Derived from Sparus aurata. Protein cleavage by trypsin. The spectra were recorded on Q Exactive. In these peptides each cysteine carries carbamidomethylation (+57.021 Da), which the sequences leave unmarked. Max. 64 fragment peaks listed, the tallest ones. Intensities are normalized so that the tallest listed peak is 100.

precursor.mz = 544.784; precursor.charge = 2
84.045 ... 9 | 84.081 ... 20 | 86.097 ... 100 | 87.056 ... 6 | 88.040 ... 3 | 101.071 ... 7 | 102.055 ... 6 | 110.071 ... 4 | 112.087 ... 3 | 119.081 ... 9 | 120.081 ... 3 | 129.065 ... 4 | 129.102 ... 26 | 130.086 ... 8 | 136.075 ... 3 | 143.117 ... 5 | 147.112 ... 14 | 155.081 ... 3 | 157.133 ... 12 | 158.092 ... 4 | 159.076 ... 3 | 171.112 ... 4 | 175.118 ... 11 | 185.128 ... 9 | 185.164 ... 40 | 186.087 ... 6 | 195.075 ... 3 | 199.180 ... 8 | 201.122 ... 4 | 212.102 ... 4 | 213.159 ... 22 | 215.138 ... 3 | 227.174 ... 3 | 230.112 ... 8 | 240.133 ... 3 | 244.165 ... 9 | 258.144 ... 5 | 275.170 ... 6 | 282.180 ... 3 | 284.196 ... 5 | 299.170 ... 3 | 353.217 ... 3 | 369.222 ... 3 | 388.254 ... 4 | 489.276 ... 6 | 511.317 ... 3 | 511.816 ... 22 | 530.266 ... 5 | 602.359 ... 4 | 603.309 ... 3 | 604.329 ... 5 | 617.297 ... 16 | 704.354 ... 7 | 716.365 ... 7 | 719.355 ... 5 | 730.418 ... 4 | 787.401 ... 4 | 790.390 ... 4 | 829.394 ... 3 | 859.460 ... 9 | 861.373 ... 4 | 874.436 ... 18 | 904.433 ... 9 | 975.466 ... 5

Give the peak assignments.
imm. L/I 86.097
y1-H2O 129.102
imm. K-NH3 84.081
y1 147.112
a2 157.133
imm. E-H2O 84.045
y9 904.433
b2 185.128
y1-NH3 130.086
imm. N 87.056
y3 275.170
imm. E 102.055
y3-NH3 258.144
y7 719.355
y10 975.466
y6 604.329
y8 790.390
y4 388.254
y2-NH3 201.122
b3 299.170
imm. D 88.040

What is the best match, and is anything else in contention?
IANADSELGAK, 99%

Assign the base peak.
Identity of m/z 86.097: imm. L/I - the immonium ion of leucine or isoleucine.

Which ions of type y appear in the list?
y1, y3, y4, y6, y7, y8, y9 and y10.

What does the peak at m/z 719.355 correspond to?
m/z 719.355 is assigned as y7, that is, the last 7 residues (DSELGAK), charge 1+.

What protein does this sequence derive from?
EF-hand domain family, member D2 (EFHD2, A0A671TVG7), residues 41 to 51.